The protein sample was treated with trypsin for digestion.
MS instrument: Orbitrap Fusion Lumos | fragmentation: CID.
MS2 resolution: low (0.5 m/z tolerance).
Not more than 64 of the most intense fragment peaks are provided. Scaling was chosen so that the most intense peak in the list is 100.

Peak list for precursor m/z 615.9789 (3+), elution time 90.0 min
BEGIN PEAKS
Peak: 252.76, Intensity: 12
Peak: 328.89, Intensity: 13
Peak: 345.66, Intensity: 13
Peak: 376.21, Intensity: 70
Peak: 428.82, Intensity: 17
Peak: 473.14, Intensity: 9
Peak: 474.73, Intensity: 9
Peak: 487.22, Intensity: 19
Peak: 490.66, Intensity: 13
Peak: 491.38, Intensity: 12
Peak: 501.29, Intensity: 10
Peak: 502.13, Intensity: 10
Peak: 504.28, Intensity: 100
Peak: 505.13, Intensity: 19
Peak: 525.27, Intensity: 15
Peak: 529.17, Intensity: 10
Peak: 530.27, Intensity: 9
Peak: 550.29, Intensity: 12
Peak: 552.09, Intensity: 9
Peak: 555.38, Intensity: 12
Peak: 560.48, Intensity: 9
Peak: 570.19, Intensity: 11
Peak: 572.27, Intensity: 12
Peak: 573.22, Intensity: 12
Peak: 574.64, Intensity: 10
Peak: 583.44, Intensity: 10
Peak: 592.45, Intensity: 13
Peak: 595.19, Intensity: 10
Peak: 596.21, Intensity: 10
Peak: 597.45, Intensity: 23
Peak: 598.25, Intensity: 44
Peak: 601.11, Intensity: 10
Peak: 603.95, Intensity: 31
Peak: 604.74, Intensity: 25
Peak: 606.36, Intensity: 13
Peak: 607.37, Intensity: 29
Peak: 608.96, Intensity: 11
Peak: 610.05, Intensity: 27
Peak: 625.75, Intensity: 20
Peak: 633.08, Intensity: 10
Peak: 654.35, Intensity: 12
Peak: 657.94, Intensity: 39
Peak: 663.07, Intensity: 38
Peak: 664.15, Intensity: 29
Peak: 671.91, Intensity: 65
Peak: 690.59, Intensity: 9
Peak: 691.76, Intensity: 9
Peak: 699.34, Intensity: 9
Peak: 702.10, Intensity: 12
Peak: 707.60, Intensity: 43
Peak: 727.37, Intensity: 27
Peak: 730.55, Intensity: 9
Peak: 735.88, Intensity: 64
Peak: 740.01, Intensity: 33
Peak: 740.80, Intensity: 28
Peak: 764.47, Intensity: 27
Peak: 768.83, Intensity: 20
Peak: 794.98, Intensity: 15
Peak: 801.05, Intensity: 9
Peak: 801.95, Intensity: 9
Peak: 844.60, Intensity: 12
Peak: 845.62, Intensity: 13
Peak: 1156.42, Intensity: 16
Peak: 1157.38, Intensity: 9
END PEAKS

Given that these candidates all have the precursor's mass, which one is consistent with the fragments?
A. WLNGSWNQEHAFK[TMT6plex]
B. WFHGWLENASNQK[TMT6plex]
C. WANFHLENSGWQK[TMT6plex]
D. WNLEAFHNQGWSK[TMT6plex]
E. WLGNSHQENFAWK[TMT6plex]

Option C: WANFHLENSGWQK[TMT6plex]. Count of matched b and y ions: 3 for A, 5 for B, 14 for C, 3 for D and 4 for E.

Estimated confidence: almost certain, 99%
Peak annotations: 252.76 (y2(2+)), 328.89 (b5(2+)), 345.66 (y3(2+)), 376.21 (y1), 474.73 (y6(2+)), 487.22 (y2-NH3), 504.28 (y2), 505.13 (y2 13C), 550.29 (b9(2+)), 610.05 (precursor-H2O(3+)), 671.91 (b11(2+)), 735.88 (b12(2+)), 794.98 (y11(2+)), 1156.42 (b10), 1157.38 (b10 13C)